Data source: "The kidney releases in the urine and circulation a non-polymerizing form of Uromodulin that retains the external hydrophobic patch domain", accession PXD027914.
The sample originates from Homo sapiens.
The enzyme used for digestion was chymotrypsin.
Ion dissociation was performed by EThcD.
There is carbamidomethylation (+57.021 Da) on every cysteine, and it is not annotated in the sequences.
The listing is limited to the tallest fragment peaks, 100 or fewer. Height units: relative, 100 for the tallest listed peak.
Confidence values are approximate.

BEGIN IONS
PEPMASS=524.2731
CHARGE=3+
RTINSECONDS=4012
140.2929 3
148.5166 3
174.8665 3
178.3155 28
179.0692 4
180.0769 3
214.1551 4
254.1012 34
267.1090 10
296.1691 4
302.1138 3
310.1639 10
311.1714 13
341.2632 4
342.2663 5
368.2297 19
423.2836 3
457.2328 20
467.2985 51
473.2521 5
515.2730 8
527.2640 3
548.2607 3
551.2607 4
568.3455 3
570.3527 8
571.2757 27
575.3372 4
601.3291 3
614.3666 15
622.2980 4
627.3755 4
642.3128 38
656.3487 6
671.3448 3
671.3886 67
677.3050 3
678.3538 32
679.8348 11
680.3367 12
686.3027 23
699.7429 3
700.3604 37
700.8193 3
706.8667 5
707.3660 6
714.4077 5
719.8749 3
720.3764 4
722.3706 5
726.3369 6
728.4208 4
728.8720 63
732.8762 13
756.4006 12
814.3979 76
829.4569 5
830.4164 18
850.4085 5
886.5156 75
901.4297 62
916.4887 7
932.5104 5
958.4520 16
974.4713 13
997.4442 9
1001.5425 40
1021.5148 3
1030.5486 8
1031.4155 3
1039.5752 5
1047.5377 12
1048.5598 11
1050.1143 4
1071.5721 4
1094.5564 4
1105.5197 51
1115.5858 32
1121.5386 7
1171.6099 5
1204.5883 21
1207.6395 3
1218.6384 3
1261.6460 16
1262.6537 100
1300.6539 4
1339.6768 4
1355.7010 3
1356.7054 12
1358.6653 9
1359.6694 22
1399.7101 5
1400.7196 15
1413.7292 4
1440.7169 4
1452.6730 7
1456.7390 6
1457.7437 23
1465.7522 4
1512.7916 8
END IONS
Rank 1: VPGPVFGSKDNFHGL (firm, 99%)
Elemental formula: C73H107N19O20; Intensity explained: 66%; Backbone bonds with an ion: 12 of 14; Source protein: Vesicular integral-membrane protein VIP36 (LMAN2, Q12907); Taxon: Homo sapiens; Observed mass: 1569.797 Da; Order not fixed by the main ion series: V1-P2, G3-P4
Interpreted peaks:
| m/z | ion |
|---|---|
| 214.1551 | c2 |
| 310.1639 | z3 |
| 311.1714 | z3+1 |
| 368.2297 | c4 |
| 457.2328 | z4 |
| 467.2985 | c5 |
| 473.2521 | y4 |
| 571.2757 | z5 |
| 614.3666 | c6 |
| 671.3886 | c7 |
| 679.8348 | z13(2+) |
| 680.3367 | z13(2+) iso1 |
| 686.3027 | z6 |
| 700.3604 | c13(2+) |
| 728.8720 | c14(2+) |
| 814.3979 | z7 |
| 830.4164 | y7 |
| 886.5156 | c9 |
| 901.4297 | z8 |
| 958.4520 | z9 |
| 974.4713 | y9 |
| 1001.5425 | c10 |
| 1105.5197 | z10 |
| 1115.5858 | c11 |
| 1121.5386 | y10 |
| 1204.5883 | z11 |
| 1261.6460 | c12-1 |
| 1262.6537 | c12 |
| 1358.6653 | z13 |
| 1359.6694 | z13+1 |
| 1399.7101 | c13 |
| 1456.7390 | c14 |